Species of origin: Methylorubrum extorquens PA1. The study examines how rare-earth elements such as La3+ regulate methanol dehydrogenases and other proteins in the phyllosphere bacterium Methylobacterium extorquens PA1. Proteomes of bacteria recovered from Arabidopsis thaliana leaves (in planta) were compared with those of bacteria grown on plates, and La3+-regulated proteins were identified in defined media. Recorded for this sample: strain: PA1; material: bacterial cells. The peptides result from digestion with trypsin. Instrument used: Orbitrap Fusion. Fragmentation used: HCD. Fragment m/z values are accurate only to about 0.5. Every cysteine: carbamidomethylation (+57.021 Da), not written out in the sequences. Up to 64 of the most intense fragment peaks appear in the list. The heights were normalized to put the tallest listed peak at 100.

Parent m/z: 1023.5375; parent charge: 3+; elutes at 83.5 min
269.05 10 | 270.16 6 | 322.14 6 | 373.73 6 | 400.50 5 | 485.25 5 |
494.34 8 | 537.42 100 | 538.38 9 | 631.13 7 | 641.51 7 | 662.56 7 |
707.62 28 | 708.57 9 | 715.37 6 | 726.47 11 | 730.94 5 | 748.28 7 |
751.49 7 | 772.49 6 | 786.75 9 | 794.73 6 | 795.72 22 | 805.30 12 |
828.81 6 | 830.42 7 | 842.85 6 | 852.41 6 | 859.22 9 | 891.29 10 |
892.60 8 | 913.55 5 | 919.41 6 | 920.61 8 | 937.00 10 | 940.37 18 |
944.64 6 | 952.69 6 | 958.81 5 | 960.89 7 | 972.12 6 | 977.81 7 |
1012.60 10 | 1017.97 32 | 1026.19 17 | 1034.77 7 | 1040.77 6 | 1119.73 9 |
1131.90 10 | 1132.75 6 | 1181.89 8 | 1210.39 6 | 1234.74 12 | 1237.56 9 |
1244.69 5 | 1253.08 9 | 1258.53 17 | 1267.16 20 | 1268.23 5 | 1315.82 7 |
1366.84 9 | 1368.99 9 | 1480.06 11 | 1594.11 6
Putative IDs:
1. VFQGEREMAADNKLLGQFDLVGIPPAPR - fairly confident, 90%
Modified residues: none; Share of listed intensity explained: 41%; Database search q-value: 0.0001; Source protein: Chaperone protein DnaK (dnaK, A9W6R7); Residues: 435-462; Taxon: Methylorubrum extorquens; Residues the ladder does not order: V1-A10, N12-L14, G16-Q17, D19-V21, P24-R28
Peak labels:
| m/z | ion |
|---|---|
| 537.42 | y(5) |
| 538.38 | y(5) 13C |
| 707.62 | y(7) |
| 708.57 | y(7) 13C |
| 786.75 | b(14)-H2O^2+ |
| 795.72 | b(14)^2+ |
| 944.64 | b(17)^2+ |
| 1017.97 | parent-H2O^3+ |
| 1034.77 | y(10) |
| 1119.73 | b(10) |
| 1181.89 | y(11) or b(21)^2+ |
| 1210.39 | b(22)^2+ |
| 1234.74 | b(11) |
| 1366.84 | y(13) |
| 1480.06 | y(14) |